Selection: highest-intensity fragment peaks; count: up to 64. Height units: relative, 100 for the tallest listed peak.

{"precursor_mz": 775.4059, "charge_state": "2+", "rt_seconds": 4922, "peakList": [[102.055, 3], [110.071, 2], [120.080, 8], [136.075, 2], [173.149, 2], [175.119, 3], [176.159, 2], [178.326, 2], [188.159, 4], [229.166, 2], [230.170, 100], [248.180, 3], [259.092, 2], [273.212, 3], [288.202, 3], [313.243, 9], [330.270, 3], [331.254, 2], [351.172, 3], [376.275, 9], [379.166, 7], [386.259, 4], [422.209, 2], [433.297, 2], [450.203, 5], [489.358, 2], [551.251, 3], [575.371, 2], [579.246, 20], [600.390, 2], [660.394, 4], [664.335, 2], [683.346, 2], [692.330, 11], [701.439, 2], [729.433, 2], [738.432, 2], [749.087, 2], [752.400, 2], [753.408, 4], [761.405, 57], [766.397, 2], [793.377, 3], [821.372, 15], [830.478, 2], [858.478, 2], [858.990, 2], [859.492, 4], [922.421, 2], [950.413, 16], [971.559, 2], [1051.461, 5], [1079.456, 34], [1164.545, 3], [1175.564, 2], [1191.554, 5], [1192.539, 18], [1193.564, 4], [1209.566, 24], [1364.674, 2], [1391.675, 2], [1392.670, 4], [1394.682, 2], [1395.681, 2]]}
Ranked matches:
#1 (+229.16)-C(+45.99)AELEEE(-18.01)LK(+229.16)	highly likely, 85%
#2 something unlisted	less likely, 15%
Precursor error: +2.5 ppm
Backbone bonds with an ion: 8 of 8
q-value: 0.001
Protein match: Tropomyosin alpha-1 chain (Tpm1, P58771)
Protein positions: 190-198
Neutral mass: 1548.797 Da
Order not shown by the fragments: none
Marked peaks:
- 102.055: imm(E)
- 230.170: cleaved tag
- 351.172: a1
- 376.275: y1
- 379.166: b1
- 422.209: a2
- 450.203: b2
- 489.358: y2
- 551.251: a3
- 579.246: b3
- 600.390: y3
- 664.335: a4
- 692.330: b4
- 729.433: y4
- 766.397: p-H2O++
- 793.377: a5
- 821.372: b5
- 858.478: y5
- 922.421: a6
- 950.413: b6
- 971.559: y6

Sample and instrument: Biological source: Mus musculus. Sample conditions: strain: C57BL/6J; material: quadriceps muscle; extract: TiO2 phosphopeptide enrichment (acetyl-lysine flow-through); sex: female; mixed groups: young, aged, aged + Corylin, pooled reference. Proteolytic enzyme: trypsin. Instrument: Orbitrap Fusion Lumos.